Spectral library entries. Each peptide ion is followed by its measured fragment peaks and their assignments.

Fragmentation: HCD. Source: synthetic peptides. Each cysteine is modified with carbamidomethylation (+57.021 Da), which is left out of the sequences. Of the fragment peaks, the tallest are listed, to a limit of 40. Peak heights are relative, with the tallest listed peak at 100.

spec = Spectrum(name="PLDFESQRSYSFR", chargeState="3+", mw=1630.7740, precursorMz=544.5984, msms={112.087: (4, "imm. R-NH3"), 120.081: (23, "imm. F"), 129.103: 4, 147.113: 3, 158.092: (5, "y1-NH3"), 175.119: (27, "y1"), 183.149: (64, "a2"), 201.123: (3, "internal LD-CO"), 211.144: (9, "b2"), 229.118: (5, "internal LD"), 235.108: (25, "internal SF"), 249.123: (5, "internal FE-CO"), 263.103: (10, "internal DF"), 277.118: (5, "internal FE"), 285.144: 6, 305.161: (5, "y2-NH3"), 322.188: (4, "y2"), 326.171: (11, "b3"), 392.145: (3, "internal DFE"), 409.220: (7, "y3"), 507.248: (3, "y8-NH3++"), 515.757: (27, "y8++"), 572.282: (7, "y4"), 580.279: (10, "y9++"), 644.808: (5, "y10-H2O++"), 645.304: (8, "y10-NH3++"), 653.813: (100, "y10++"), 659.314: (17, "y5"), 702.320: (6, "y11-H2O++"), 702.816: (10, "y11-NH3++"), 711.326: (95, "y11++"), 758.861: (4, "y12-H2O++"), 759.362: (6, "y12-NH3++"), 767.868: (77, "y12++"), 798.390: (8, "y6-NH3"), 926.448: (5, "y7-NH3"), 1013.478: (16, "y8-NH3"), 1100.485: 3, 1142.521: (7, "y9-NH3"), 1219.538: 3})
P(correct): 99%

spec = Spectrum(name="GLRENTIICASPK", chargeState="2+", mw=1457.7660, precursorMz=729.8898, msms={129.102: (25, "y1-H2O"), 147.113: (10, "y1"), 226.156: (18, "y2-H2O"), 242.186: 8, 244.165: (100, "y2"), 248.161: 8, 274.186: 8, 327.214: (7, "b3"), 331.199: (23, "y3"), 402.236: (9, "y4"), 562.270: (17, "y5"), 654.297: 7, 657.333: (11, "y6-H2O"), 665.354: 7, 671.349: (9, "b6"), 675.359: (14, "y6"), 686.372: 10, 697.830: 9, 707.880: 7, 708.373: 6, 712.375: 29, 712.684: 7, 714.896: 10, 715.388: 6, 720.348: 13, 720.887: (87, "precursor-H2O++"), 721.877: 8, 784.437: (8, "b7"), 848.440: 7, 897.513: (25, "b8"), 898.530: 8, 976.496: 11, 1057.572: 9, 1058.552: 8, 1100.611: 7, 1128.599: (19, "b10"), 1129.583: 8, 1187.637: 15, 1197.618: (14, "b11-H2O"), 1215.614: (100, "b11")})
P(correct): 99%